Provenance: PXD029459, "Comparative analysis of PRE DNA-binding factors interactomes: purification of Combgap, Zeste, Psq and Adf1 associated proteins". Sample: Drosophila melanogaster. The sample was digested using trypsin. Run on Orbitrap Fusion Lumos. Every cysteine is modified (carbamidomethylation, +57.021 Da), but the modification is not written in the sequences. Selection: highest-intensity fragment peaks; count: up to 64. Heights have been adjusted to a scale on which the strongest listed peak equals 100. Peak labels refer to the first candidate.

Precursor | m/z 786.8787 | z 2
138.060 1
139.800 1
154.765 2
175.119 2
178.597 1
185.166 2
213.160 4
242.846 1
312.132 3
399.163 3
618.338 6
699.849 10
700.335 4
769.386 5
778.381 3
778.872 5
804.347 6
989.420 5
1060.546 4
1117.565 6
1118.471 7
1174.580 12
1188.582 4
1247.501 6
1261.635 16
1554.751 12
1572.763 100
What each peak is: 175.119 y1, 618.338 y5, 1060.546 y11, 1117.565 y12, 1174.580 y13, 1261.635 y14, 699.849 y15++, 312.132 b3, 399.163 b4, 778.381 prec-NH3++
Best match: SSHSGGGGGGTLPAFQR (90%)
Formula: C65H101N23O23
Precursor error: -0.8 ppm
Backbone bonds with an ion: 7 of 16
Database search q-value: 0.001
Observed mass: 1571.743 Da